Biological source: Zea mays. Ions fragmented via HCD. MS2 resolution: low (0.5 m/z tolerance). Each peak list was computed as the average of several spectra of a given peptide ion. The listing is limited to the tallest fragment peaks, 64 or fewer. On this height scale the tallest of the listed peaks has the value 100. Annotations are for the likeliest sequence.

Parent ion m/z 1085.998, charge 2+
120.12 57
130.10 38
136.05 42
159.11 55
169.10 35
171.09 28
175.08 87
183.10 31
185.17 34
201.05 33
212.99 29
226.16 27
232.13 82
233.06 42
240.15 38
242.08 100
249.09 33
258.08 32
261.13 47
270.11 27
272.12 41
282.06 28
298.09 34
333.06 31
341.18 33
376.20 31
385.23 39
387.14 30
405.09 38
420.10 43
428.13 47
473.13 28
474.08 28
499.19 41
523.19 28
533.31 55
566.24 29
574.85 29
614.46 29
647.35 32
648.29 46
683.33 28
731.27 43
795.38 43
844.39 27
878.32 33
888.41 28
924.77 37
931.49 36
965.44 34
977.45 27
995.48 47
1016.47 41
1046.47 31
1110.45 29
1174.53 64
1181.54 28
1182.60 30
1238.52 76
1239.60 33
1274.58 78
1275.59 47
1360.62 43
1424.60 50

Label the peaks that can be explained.
175.08	y1+ +R
232.13	y2+ +G
333.06	y3+ +T
420.10	y4+ +S
533.31	y5+ +L
648.29	y6+ +D
795.38	y7+ +M(+15.99)
995.48	y9+ +TV
1110.45	y10+ +D
1181.54	y11+ +A
1238.52	y12+ +G
1424.60	y13+ +W
965.44	y17++
242.08	b2+ +LQ
428.13	b3+ +W
499.19	b4+ +A
977.45	y9-H2O+
159.11	immonium W
1239.60	y12+ iso1

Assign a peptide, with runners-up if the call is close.
LQWATM(+15.99)WGADTVM(+15.99)DLSTGR (prob. 98%)

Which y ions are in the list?
y1, y2, y3, y4, y5, y6, y7, y9, y10, y11, y12, y13 and y17.

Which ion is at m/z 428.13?
At m/z 428.13 the ion is b3+, which denotes the first 3 residues (LQW), charge 1+.